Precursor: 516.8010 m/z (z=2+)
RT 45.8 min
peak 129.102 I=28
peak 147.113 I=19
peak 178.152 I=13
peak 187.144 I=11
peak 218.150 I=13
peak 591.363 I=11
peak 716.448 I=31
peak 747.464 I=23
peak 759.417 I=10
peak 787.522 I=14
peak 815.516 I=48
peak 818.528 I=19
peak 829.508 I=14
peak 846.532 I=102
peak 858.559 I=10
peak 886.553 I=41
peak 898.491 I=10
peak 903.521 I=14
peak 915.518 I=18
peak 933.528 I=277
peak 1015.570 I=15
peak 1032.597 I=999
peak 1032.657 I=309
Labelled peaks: 591.36 (y5), 747.46 (y6 +R), 846.53 (y7 +V), 759.42 (b7), 915.52 (b8 +R), 829.51 (y7-17), 898.49 (b8-17), 1032.60 (precursor)
Interpretation: GEVRGFLRV (0.90)
Calculated monoisotopic mass: 1031.5876 Da | Share of listed intensity explained: 58% | Backbone bonds with an ion: 5 of 8 | From protein: Kinesin-like protein KIF1B (KIF1B, O60333) | Organism: Homo sapiens | Measured neutral mass: 1031.587 Da | Order not fixed by the main ion series: G1-E2, G5-L7

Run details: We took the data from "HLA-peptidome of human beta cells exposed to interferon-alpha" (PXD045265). Sample origin: Homo sapiens. Conditions of this sample: strain: ECN90 beta-cell line; material: pancreatic beta cells; treatment: interferon-alpha; fraction: even HPLC fractions pool. The peptides under study were measured in the absence of a protease digestion step. MS instrument: Q Exactive HF.